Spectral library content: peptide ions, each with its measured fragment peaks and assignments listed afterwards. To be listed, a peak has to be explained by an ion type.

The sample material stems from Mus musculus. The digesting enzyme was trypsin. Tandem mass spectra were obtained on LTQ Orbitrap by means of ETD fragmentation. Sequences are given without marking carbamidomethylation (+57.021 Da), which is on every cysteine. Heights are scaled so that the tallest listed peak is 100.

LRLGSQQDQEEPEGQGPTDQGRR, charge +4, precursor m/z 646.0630
159.100	35	z1
287.219	33	c2
315.201	10	z2
400.303	9	c3
457.324	26	c4
544.356	41	c5
615.307	9	z5
672.414	38	c6
705.827	100	z13 2+
770.348	53	z14 2+
800.473	66	c7
818.048	14	z22 3+
834.377	77	z15 2+
870.427	14	z8
891.891	57	z16 2+
915.499	56	c8
955.920	40	z17 2+
984.474	17	c18 2+
1019.949	39	z18 2+
1043.558	39	c9
1063.465	29	z19 2+
1134.526	14	c21 2+
1148.518	33	z21 2+
1149.019	52	z21 2+ isotope
1172.600	62	c10
1212.577	53	c22 2+
1411.655	22	z13+H
1540.695	10	z14+H
1668.758	17	z15+H
1783.780	16	z16+H
1911.844	11	z17+H
Estimated confidence: very strong

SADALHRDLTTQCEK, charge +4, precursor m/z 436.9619
131.094	28	z1
147.113	6	y1
176.103	21	c2
260.137	29	z2
276.155	7	y2
291.130	47	c3
362.167	13	c4
384.709	47	c7 2+
442.223	64	c8 2+
475.251	22	c5
498.765	22	c9 2+
547.931	5	z14 3+
548.226	46	z4
549.288	18	c10 2+
599.812	53	c11 2+
612.310	48	c6
636.300	24	z10 2+
649.273	14	z5
663.841	78	c12 2+
665.291	9	y5
692.841	15	z11 2+
728.360	54	z12 2+
743.857	40	c13 2+
750.321	16	z6
766.339	5	y6
768.411	18	c7
785.873	37	z13 2+
808.377	100	c14 2+
821.392	6	z14 2+
821.894	6	z14 2+ isotope
822.397	9	z14 2+ 2nd isotope
879.423	5	y7
883.438	7	c8
978.431	33	z8
1134.531	7	z9
1135.539	20	z9+H
1198.617	9	c11
1272.598	10	z10+H
1326.673	6	c12
1456.718	12	z12+H
1486.705	6	c13
1487.712	9	c13 isotope
1571.745	11	z13+H
1572.746	13	z13+H isotope
1615.747	6	c14
Estimated confidence: very strong

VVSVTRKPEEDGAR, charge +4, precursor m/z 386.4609
159.100	60	z1
216.170	36	c2
230.137	14	z2
287.158	22	z3
330.213	26	c6 2+
402.185	69	z4
402.271	16	c4
442.787	27	c8 2+
443.213	20	z8 2+
521.263	58	z9 2+
531.228	61	z5
571.787	19	z10 2+
571.830	83	c10 2+
621.321	13	z11 2+
629.342	19	c11 2+
657.854	23	c12 2+
659.419	29	c6
660.270	29	z6
664.837	54	z12 2+
693.372	100	c13 2+
885.417	32	z8
1013.609	12	c9
1042.526	24	z9+H
1142.652	12	c10
1143.660	12	c10 isotope
1329.674	14	z12+H
1385.736	11	c13
1386.744	17	c13 isotope
Estimated confidence: very strong

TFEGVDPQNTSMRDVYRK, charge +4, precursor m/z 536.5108
131.094	18	z1
147.113	5	y1
266.150	27	c2
287.195	78	z2
395.192	10	c3
410.731	13	z6 2+
450.258	20	z3
476.251	13	z7 2+
519.767	25	z8 2+
549.326	10	z4
551.281	33	c5
570.290	26	z9 2+
627.312	30	z10 2+
664.353	38	z5
671.986	4	c17 3+
675.989	6	z17 3+
691.341	7	z11 2+
740.845	51	c13 2+
763.360	5	c7
797.380	43	z13 2+
798.358	13	c14 2+
821.461	3	z6+H
847.892	24	c15 2+
875.425	12	z15 2+
891.419	26	c8
929.424	100	c16 2+
939.946	33	z16 2+
952.501	5	z7+H
1005.462	23	c9
1007.474	55	c17 2+
1039.532	7	z8+H
1106.508	19	c10
1140.579	7	z9+H
1193.542	9	c11
1254.622	7	z10+H
1324.581	11	c12
1382.680	3	z11+H
1480.680	11	c13
1594.758	9	z13+H
1857.839	4	c16
1879.888	7	z16+H
Estimated confidence: very strong

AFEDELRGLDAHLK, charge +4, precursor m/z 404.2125
131.094	20	z1
236.139	26	c2
244.178	22	z2
260.197	38	y2
365.182	65	c3
381.237	44	z3
439.722	8	c7 2+
447.257	24	z8 2+
452.274	53	z4
468.232	12	c8 2+
480.208	30	c4
503.799	24	z9 2+
509.595	8	z13 3+
567.301	24	z5
568.320	39	z10 2+
582.288	70	c10 2+
609.251	19	c5
617.806	57	c11 2+
625.834	100	z11 2+
680.384	10	z6
686.336	28	c12 2+
690.355	38	z12 2+
722.335	21	c6
742.878	39	c13 2+
763.889	11	z13 2+
764.392	14	z13 2+ isotope
894.513	7	z8+H
1007.598	9	z9+H
1048.540	8	c9
1136.641	13	z10+H
1163.568	6	c10
1251.667	29	z11+H
1380.708	12	z12+H
Estimated confidence: very strong